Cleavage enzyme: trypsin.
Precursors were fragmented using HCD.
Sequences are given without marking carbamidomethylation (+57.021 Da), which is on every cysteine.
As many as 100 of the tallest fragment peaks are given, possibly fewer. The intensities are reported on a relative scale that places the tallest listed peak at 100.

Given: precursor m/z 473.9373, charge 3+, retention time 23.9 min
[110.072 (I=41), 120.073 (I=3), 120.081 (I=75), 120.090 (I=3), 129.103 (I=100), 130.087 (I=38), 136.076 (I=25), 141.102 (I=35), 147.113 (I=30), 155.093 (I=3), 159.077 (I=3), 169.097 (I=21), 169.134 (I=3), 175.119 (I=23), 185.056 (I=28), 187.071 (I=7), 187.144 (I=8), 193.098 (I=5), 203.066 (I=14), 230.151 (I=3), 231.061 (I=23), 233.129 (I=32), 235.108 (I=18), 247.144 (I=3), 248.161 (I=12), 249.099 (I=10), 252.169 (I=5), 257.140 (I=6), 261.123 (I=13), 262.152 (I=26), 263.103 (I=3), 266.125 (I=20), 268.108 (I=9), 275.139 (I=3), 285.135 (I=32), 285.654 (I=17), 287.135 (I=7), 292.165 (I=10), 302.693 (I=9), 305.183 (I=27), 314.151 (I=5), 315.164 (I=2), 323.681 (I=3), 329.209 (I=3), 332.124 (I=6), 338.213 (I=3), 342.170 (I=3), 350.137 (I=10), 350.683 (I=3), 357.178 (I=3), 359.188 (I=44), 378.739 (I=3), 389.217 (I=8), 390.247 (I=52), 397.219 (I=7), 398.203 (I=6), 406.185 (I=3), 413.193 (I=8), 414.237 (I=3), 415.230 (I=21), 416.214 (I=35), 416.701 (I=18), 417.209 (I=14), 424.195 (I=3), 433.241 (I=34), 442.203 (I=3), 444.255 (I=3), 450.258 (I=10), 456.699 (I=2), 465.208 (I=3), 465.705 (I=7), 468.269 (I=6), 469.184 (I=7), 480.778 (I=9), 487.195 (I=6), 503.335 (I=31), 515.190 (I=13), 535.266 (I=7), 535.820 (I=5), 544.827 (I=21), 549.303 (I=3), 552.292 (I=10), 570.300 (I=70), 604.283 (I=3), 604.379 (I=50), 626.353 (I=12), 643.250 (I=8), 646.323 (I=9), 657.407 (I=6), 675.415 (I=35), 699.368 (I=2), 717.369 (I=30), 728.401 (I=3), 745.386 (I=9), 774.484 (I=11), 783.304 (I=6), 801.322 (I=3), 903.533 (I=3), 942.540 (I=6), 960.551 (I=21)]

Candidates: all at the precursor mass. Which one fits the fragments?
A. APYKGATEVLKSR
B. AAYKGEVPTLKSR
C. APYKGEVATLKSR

C

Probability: 99%
Peak labels: 136.076: imm Y; 141.102: a2; 169.097: b2; 175.119: y1; 252.169: y4^2; 262.152: y2; 302.693: y5^2; 314.151: b3-H2O; 329.209: y6-H2O^2; 338.213: y6^2; 357.178: int GEVA; 378.739: y7-H2O^2; 389.217: int PYK; 390.247: y3; 414.237: int KGEV; 450.258: y12^3; 480.778: y9^2; 503.335: y4; 535.820: y10-H2O^2; 544.827: y10^2; 604.379: y5; 626.353: y11^2; 646.323: b6; 657.407: y6-H2O; 675.415: y6; 745.386: b7; 774.484: y7; 903.533: y8; 942.540: y9-H2O; 960.551: y9
Probable second peptide in the scan: DDFHQGTK, charge 2, m/z 474.21; its peaks: 147.113: y1; 231.061: b2; 248.161: y2; 305.183: y3; 433.241: y4; 515.190: b4; 570.300: y5; 643.250: b5; 717.369: y6; 801.322: b7